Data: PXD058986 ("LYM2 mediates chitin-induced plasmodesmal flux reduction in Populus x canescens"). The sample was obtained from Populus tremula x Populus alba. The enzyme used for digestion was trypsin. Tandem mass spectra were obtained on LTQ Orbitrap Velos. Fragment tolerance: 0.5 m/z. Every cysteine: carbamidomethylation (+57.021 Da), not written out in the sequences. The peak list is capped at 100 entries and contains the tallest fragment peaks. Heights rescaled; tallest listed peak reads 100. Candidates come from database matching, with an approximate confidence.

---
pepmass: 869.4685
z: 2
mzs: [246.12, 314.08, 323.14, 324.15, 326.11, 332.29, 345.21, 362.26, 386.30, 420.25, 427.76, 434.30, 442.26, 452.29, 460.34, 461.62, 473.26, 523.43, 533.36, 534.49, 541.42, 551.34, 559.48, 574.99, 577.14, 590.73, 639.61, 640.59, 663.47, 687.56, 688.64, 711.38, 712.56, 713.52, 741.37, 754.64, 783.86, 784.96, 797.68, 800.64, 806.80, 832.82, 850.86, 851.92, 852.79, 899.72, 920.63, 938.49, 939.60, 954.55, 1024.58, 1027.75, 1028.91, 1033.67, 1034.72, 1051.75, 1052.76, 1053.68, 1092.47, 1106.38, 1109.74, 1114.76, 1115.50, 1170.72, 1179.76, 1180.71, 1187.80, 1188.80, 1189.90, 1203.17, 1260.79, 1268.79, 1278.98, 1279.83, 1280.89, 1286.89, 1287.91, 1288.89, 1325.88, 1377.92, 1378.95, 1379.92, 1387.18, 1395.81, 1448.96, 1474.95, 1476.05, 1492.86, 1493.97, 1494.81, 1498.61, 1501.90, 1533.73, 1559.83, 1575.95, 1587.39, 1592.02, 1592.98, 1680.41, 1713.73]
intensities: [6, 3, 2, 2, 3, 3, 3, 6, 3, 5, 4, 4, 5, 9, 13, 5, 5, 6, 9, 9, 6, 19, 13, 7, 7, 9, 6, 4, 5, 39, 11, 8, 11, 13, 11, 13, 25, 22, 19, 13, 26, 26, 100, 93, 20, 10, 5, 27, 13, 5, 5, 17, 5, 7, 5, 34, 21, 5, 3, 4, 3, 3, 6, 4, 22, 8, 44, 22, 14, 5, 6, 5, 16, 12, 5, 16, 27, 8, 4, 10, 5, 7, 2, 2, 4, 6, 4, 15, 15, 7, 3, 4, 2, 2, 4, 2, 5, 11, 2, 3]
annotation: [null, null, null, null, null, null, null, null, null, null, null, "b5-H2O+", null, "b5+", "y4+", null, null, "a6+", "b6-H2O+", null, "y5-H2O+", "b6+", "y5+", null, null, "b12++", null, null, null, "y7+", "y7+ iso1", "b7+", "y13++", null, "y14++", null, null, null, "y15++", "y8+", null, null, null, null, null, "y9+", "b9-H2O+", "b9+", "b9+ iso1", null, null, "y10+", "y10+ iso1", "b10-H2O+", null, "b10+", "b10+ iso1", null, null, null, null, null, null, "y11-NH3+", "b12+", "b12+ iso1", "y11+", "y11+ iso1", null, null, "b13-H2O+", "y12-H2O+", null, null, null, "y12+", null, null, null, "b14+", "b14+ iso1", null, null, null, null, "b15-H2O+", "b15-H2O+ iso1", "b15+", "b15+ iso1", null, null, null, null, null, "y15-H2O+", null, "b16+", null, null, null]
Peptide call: GSIGHVCQVIGAVVDVK
P(correct): 99%
Other contenders: n/a
PTMs: only the fixed ones | Monoisotopic mass: 1736.9243 Da | Mass error: -1.1 ppm | Intensity explained: 46% | Precursor neutral mass: 1736.922 Da | Stretches of unproven order: G1-S2, G11-A12